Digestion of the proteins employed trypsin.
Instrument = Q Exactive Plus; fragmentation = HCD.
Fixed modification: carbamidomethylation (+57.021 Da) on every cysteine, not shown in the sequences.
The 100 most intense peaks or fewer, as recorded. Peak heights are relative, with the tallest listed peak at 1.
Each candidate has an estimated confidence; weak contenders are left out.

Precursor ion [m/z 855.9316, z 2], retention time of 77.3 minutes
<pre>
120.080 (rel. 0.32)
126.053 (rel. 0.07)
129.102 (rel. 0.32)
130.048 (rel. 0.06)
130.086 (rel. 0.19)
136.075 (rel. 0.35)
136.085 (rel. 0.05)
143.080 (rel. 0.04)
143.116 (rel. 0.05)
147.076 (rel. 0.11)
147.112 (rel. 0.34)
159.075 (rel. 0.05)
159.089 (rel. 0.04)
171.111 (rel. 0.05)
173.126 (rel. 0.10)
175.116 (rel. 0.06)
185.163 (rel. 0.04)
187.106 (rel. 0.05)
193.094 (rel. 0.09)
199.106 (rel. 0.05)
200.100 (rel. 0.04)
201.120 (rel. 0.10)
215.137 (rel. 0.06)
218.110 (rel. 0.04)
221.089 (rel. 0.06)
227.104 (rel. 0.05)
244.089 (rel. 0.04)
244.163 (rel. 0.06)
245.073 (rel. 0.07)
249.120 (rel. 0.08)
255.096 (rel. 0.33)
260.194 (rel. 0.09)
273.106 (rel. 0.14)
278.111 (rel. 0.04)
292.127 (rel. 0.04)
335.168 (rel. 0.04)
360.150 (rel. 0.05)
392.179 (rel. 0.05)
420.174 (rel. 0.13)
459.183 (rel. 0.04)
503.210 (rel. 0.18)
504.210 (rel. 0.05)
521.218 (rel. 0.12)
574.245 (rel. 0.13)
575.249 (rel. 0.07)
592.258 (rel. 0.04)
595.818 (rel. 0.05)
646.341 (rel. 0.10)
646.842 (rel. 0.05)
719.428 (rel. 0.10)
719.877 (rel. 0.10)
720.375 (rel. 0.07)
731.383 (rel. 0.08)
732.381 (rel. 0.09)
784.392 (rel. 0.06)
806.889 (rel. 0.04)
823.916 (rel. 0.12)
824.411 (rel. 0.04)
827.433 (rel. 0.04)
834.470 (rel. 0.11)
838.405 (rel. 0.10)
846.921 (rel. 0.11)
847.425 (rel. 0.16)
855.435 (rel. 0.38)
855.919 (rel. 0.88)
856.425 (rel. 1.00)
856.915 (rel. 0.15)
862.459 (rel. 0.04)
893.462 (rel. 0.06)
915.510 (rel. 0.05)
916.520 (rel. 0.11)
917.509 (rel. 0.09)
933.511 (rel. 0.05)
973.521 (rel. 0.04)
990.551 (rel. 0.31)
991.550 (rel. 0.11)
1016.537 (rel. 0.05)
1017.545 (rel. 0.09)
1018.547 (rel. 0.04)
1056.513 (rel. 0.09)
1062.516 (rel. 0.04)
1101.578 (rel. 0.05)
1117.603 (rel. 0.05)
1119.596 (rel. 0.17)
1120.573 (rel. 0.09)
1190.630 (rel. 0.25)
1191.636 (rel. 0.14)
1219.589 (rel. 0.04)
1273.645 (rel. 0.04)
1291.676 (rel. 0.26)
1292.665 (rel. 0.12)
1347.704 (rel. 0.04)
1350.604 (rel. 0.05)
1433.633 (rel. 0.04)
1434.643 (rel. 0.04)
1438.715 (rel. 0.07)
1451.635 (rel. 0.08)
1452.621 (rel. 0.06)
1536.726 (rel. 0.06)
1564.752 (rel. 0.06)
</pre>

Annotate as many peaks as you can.
147.112 y1 +K; 260.194 y2 +L; 719.428 y6; 834.470 y7 +D; 1119.596 y10 +DGI; 1190.630 y11 +A; 595.818 y11(2+); 1291.676 y12 +T; 646.341 y12(2+); 719.877 y13(2+) +F; 784.392 y14(2+) +E; 273.106 b2 +(ac)-TE; 420.174 b3 +F; 521.218 b4 +T; 592.258 b5 +A; 1350.604 b12; 1451.635 b13 +T; 1564.752 b14 +L; 129.102 y1-H2O; 130.086 y1-NH3; 1101.578 y10-H2O; 255.096 b2-H2O; 503.210 b4-H2O; 574.245 b5-H2O; 1433.633 b13-H2O; 392.179 a3; 846.921 prec-H2O(2+); 855.919 prec(2+); 143.116 internal GI-CO; 171.111 internal GI; 215.137 internal TL; 244.089 internal ADG; 249.120 internal FT; 120.080 imm. F; 504.210 b4-H2O M+1; 575.249 b5-H2O M+1; 646.842 y12(2+) M+1; 720.375 y13(2+) M+1; 847.425 prec-H2O(2+) M+1; 856.425 prec(2+) M+1; 1191.636 y11 M+1; 1434.643 b13-H2O M+1

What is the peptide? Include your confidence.
(ac)-TEFTADGIDRTTTLK (confidence 99%)

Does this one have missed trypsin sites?
Yes; the enzyme missed 1, after R10.